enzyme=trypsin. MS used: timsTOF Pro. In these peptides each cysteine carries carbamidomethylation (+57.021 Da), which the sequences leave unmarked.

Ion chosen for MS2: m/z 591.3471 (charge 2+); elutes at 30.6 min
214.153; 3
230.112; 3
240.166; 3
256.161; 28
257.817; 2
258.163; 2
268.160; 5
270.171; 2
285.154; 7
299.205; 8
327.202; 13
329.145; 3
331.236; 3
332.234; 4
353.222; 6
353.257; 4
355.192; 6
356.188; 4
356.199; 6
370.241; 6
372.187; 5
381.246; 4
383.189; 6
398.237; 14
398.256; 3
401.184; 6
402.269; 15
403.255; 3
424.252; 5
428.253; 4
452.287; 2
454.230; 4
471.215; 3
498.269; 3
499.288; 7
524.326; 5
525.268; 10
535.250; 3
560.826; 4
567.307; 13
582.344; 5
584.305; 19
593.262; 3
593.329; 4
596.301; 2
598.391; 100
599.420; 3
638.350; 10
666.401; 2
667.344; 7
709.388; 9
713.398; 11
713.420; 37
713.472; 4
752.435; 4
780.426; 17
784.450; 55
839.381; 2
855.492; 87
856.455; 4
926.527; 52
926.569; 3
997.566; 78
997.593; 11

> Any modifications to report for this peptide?
No, none to report.

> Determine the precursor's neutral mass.
The calculation (m/z − 1.00728) × 2 returns 1180.680 Da.

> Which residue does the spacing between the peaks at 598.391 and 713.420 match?
The gap comes to 115.029. The residue that fits is aspartate (D), residue mass 115.027.

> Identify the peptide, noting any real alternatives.
1. AIAAAADPVALAK	0.99

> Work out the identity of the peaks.
  331.236 y_3
  402.269 y_4
  598.391 y_6
  713.420 y_7
  784.450 y_8
  855.492 y_9
  428.253 y_9²⁺
  926.527 y_10
  997.566 y_11
  499.288 y_11²⁺
  256.161 b_3
  327.202 b_4
  398.237 b_5
  584.305 b_7
  780.426 b_9
  299.205 a_4
  582.344 prec-H2O²⁺
  285.154 int. AAAA
  329.145 int. AAAD
  381.246 int. PVAL
  383.189 int. ADPV
  452.287 int. PVALA

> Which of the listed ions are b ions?
b3, b4, b5, b7 and b9.